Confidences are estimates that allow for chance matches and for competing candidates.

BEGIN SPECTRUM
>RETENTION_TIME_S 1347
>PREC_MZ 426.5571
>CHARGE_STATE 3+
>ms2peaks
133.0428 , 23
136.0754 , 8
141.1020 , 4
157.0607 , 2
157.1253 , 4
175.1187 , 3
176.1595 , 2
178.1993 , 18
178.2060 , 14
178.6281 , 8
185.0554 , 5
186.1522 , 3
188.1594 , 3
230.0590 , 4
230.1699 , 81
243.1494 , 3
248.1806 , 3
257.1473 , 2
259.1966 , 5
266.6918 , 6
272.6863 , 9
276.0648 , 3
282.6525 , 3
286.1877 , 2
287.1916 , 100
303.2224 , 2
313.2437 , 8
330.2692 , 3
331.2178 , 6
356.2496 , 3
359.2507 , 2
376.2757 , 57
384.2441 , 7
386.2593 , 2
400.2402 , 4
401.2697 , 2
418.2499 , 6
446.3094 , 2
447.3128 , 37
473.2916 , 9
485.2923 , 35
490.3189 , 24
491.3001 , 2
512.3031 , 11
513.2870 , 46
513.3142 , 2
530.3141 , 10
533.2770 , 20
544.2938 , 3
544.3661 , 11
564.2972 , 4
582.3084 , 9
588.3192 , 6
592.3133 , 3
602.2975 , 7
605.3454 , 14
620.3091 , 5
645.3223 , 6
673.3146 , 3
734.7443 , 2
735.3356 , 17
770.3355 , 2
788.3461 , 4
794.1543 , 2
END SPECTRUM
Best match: (+229.16)-GPEC(+57.02)DNK(+229.16) (high, 99%)
Modified residues: a TMT 6/10/11-plex tag on the N-terminus, carbamidomethylation on C4 and a TMT 6/10/11-plex tag on K7 | Elemental formula: C47[13C]8H90N12[15N]2O18S | Monoisotopic mass: 1276.6487 Da | Error: +0.6 ppm | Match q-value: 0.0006 | Precursor neutral mass: 1276.649 Da | Order not shown by the fragments: none
Assignments: y1 +K(+229.16) 376.2757, y2 +N 490.3189, y3 +D 605.3454, b1 +(+229.16)-G 287.1916, b2 +P 384.2441, b3 +E 513.2870, b4 +C(+57.02) 673.3146, b5 +D 788.3461, y1-NH3 359.2507, y2-NH3 473.2916, y3-NH3 588.3192, b5-H2O 770.3355, a1 259.1966, a2 356.2496, a3 485.2923, a4 645.3223, int(C(+57.02)D) 276.0648, immonium C(cam) 133.0428, intact tag 230.1699

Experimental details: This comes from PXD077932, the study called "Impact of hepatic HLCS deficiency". Source species: Mus musculus. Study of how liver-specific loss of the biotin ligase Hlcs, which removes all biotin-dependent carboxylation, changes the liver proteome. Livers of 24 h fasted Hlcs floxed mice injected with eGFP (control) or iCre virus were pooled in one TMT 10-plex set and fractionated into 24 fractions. Experimental condition: run type: fraction series; material: liver; genotype: Hlcs floxed; time: 24 h fasted; tmt mix: eGFP-injected control and iCre-injected Hlcs liver knockout; fraction: 23. Enzyme: trypsin. Mass spectrometer: Orbitrap Fusion Lumos. Fragmentation method: HCD.